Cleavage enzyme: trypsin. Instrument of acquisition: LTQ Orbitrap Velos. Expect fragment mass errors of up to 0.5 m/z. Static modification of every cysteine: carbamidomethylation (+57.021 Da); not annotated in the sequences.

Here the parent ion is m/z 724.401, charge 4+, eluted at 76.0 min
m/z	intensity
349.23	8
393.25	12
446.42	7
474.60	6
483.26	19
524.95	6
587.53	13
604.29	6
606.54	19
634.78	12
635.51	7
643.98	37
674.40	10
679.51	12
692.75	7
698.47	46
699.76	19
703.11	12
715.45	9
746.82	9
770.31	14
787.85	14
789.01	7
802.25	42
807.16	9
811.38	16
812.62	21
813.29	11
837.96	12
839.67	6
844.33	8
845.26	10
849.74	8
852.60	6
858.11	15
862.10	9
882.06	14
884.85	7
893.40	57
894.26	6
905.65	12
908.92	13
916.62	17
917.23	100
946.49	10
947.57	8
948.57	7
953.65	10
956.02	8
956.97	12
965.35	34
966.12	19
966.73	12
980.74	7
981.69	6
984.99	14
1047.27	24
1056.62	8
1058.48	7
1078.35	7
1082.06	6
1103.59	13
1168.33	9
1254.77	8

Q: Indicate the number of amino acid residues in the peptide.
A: Residues: 24.

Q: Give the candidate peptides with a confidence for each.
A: SKDFKNHVIKYLETLLYSQQQLAK 0.99

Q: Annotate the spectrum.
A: 917.23 b23+++, 893.40 b22+++, 698.47 b17+++ or y6-NH3, 802.25 y7 or b13++, 643.98 b16+++, 965.35 y8, 1047.27 b17++, 483.26 y8++, 606.54 b15+++ or b5, 770.31 b19+++, 908.92 b15++, 587.53 y5, 715.45 y6, 852.60 b14++

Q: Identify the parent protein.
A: Sorting nexin-1 (SNX1, Q13596), residues 486 to 509.

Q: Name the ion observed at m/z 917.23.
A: Peak at m/z 917.23, assigned b23+++: the first 23 residues (SKDFKNHVIKYLETLLYSQQQLA), charge 3+.

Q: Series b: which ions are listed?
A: b14, b15, b16, b17, b19, b22 and b23.

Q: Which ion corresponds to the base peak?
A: m/z 917.23 is labelled b23+++, which refers to the first 23 residues (SKDFKNHVIKYLETLLYSQQQLA), charge 3+.